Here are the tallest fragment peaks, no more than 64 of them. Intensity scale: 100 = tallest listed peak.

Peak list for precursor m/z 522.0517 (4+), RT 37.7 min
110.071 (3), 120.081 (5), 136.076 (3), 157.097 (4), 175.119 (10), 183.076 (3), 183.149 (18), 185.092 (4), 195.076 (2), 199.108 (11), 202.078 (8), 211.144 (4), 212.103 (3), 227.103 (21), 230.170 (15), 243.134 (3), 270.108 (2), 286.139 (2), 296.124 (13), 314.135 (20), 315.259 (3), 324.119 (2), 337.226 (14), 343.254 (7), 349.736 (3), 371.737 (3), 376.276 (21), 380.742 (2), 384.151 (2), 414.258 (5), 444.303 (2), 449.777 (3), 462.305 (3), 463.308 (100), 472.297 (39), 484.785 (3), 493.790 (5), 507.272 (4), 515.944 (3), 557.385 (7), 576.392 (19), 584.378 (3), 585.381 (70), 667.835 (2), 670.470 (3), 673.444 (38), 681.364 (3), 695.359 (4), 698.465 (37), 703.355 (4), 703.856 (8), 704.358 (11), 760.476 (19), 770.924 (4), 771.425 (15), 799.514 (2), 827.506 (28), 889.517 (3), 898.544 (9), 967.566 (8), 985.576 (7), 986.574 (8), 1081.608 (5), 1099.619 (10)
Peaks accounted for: 376.276 (y1 +K[TMT6plex]), 463.308 (y2 +S), 576.392 (y3 +I), 673.444 (y4 +P), 337.226 (y4^2+), 760.476 (y5 +S), 380.742 (y5^2+), 889.517 (y6 +E), 986.574 (y7 +P), 493.790 (y7^2+), 343.254 (b1 +[TMT6plex]-I), 472.297 (b2 +E), 585.381 (b3 +L), 698.465 (b4 +L), 827.506 (b5 +E), 898.544 (b6 +A), 985.576 (b7 +S), 1099.619 (b8 +N), 371.737 (y5-H2O^2+), 484.785 (y7-H2O^2+), 967.566 (b7-H2O), 1081.608 (b8-H2O), 315.259 (a1), 444.303 (a2), 557.385 (a3), 670.470 (a4), 799.514 (a5), 157.097 (internal SP-CO), 183.149 (internal PI-CO), 185.092 (internal SP), 199.108 (internal PE-CO), 211.144 (internal PI), 212.103 (internal NP), 227.103 (internal PE), 243.134 (internal EL), 296.124 (internal PES-H2O), 314.135 (internal PES), 230.170 (whole tag)
Peptide: [TMT6plex]-IELLEASNPESPISK[TMT6plex]
Posterior probability: 0.99
Formula: C87[13C]8H159N19[15N]2O30; Calculated mass: 2084.1771 Da; Bonds covered: 14 of 14; Neutral mass: 2084.178 Da; Stretches of unproven order: none

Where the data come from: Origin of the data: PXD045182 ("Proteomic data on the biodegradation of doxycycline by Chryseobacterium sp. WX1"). Organism: Chryseobacterium sp. P567. Conditions of this sample: strain: WX1; material: cells; time: 24 h; medium: doxycycline degradation medium. Digestion enzyme: trypsin. For these measurements the instrument was Orbitrap Exploris 480 and fragmentation was done by HCD.